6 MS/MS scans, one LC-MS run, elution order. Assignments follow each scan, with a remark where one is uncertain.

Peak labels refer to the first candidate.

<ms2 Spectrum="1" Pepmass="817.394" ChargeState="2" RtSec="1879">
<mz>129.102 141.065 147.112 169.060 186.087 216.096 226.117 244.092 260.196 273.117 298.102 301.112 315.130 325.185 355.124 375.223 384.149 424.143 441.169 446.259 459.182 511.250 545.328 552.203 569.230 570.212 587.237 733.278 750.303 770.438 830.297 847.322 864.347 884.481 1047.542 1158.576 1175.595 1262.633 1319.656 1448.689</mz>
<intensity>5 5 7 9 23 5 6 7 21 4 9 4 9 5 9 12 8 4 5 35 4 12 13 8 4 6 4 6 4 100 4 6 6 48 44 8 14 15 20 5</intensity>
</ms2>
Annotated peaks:
y7: 770.438
y8: 884.481
y9: 1047.542
y4: 446.259
b2: 186.087
y2: 260.196
y12: 1319.656
y11: 1262.633
y10: 1175.595
y5: 545.328
int. PQVAD: 511.250
y3: 375.223
b3-NH3: 298.102
b4-NH3: 355.124
b2-NH3: 169.060
b3: 315.130
y10-NH3: 1158.576
y1: 147.112
int. NE: 244.092
b6-NH3: 570.212
b7-NH3: 733.278
int. PQ: 226.117
b8-NH3: 847.322
b8: 864.347
int. PQV: 325.185
b5-H2O: 441.169
y1-H2O: 129.102
int. SQ: 216.096
y13: 1448.689
int. GSQ: 273.117
b7: 750.303
int. NEG: 301.112
b5: 459.182
b6: 587.237
b6-H2O: 569.230
ID: ANEGSQYNPQVADLK - 0.99

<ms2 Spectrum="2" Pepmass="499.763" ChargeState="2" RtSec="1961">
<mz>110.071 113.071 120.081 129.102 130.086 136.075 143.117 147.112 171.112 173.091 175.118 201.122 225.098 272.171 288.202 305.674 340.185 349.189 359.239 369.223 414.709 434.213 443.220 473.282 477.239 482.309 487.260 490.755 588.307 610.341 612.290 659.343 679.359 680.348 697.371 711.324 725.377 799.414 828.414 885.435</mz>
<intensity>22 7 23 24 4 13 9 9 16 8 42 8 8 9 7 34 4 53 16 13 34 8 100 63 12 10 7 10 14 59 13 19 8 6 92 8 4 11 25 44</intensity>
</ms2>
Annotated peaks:
y8^2+: 443.220
y6: 697.371
y4: 473.282
y5: 610.341
y6^2+: 349.189
y8: 885.435
y1: 175.118
y5^2+: 305.674
y7^2+: 414.709
y7: 828.414
imm H: 110.071
b2: 171.112
y3: 359.239
p-H2O^2+: 490.755
a2: 143.117
y8-H2O^2+: 434.213
int. SH: 225.098
b7: 711.324
y6-H2O: 679.359
y2: 288.202
y6-NH3: 680.348
y6-H2O^2+: 340.185
ID: LGMSHNAIR - 0.99

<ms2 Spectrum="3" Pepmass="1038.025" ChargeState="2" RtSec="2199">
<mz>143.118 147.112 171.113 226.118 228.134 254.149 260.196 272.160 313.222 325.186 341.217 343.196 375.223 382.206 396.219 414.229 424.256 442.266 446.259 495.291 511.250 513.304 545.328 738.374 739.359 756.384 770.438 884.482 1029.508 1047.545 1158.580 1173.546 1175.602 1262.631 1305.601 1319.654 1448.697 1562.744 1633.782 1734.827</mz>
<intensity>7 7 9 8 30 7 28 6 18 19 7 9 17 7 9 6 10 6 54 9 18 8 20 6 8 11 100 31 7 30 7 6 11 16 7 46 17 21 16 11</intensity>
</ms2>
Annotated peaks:
y7: 770.438
y4: 446.259
y12: 1319.654
y8: 884.482
y9: 1047.545
b3: 228.134
y2: 260.196
y14: 1562.744
y5: 545.328
int. PQV: 325.186
int. PQVAD: 511.250
a4: 313.222
y13: 1448.697
y3: 375.223
y15: 1633.782
y11: 1262.631
y10: 1175.602
b8: 756.384
y16: 1734.827
b5-H2O: 424.256
b6-H2O: 495.291
int. AGLT: 343.196
b2: 171.113
b6: 513.304
int. PQ: 226.118
b8-NH3: 739.359
b4: 341.217
y10-NH3: 1158.580
p-NH3^2+: 1029.508
b13: 1305.601
a2: 143.118
int. GLT-H2O: 254.149
y1: 147.112
b8-H2O: 738.374
b5: 442.266
b12-H2O: 1173.546
int. GLT: 272.160
ID: VAGLTANEGSQYNPQVADLK - 0.99

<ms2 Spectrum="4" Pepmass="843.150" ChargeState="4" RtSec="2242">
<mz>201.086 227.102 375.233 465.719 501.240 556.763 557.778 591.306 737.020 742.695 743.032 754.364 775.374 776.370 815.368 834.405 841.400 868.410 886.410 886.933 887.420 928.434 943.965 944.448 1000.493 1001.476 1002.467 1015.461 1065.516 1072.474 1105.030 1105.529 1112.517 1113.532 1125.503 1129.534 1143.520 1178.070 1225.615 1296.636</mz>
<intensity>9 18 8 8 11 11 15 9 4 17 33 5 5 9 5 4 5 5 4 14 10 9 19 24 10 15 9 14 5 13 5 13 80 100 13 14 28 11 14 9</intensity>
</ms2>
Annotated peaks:
y21^2+: 1113.532
y10: 1112.517
y21^3+ isotope: 743.032
b11: 1143.520
y18^2+: 943.965
int. PE: 227.102
y21^3+: 742.695
y11: 1225.615
y17^2+: 886.933
b9: 1015.461
y21-NH3^2+ isotope: 1105.529
b11-H2O: 1125.503
b10: 1072.474
y10^2+: 556.763
y19^2+: 1000.493
b8 isotope: 887.420
y12: 1296.636
y8: 928.434
int. AE: 201.086
y5: 591.306
y3: 375.233
y21-NH3^2+: 1105.030
b7: 815.368
b8-H2O: 868.410
y6: 754.364
y7: 841.400
b8: 886.410
ID: EKEEVAEAEGAPELNGGPQHALPSSSYTDLSR isolated at M+1 - 0.70; EKEEVAEAEGAPELN(+0.98)GGPQHALPSSSYTDLSR - 0.20

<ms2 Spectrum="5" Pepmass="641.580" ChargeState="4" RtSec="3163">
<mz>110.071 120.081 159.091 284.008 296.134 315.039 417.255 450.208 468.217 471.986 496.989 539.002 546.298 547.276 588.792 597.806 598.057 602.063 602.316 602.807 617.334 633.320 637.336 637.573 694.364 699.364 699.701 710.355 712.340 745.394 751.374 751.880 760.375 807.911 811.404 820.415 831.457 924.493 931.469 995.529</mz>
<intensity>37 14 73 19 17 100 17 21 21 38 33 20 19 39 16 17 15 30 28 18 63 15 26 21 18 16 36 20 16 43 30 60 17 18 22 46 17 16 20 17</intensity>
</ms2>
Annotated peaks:
imm W: 159.091
y13^2+: 751.880
y14^2+: 820.415
y7: 745.394
y14^3+: 547.276
imm H: 110.071
y18^3+ isotope: 699.701
b14-H2O^2+: 751.374
y21^4+: 602.063
y21^4+ isotope: 602.316
p-NH3^4+: 637.336
b8: 811.404
b5: 468.217
b5-H2O: 450.208
y8: 931.469
b15-H2O^2+: 807.911
y12^2+: 694.364
b14^2+: 760.375
b3: 296.134
b11^2+: 588.792
b9: 924.493
y18^3+: 699.364
b7: 712.340
imm F: 120.081
ID: ASHTAPFVIHDIETLWQ(+0.98)AEKGLV - 0.90

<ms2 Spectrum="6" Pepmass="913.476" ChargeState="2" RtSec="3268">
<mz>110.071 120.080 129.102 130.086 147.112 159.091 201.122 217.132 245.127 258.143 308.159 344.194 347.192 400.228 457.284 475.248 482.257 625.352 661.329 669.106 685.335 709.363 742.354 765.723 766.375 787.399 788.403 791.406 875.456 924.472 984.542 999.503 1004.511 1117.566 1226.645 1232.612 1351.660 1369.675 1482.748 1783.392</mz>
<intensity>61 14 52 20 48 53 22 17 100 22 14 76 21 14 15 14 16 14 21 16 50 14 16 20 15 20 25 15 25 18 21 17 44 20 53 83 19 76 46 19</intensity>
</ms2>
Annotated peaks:
b2: 245.127
y10: 1232.612
y11: 1369.675
b3: 344.194
imm H: 110.071
imm W: 159.091
y1-H2O: 129.102
y11^2+: 685.335
y1: 147.112
y12: 1482.748
y8: 1004.511
y7: 875.456
y2-H2O: 258.143
y5: 661.329
y3: 347.192
y1-NH3: 130.086
y9: 1117.566
y11-H2O: 1351.660
a2: 217.132
y13^2+: 791.406
b4: 457.284
b6: 709.363
y4: 475.248
imm F: 120.080
ID: PFVIHDIETLWQAEK - 0.99

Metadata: The sample material stems from Homo sapiens. Fragmentation technique: HCD.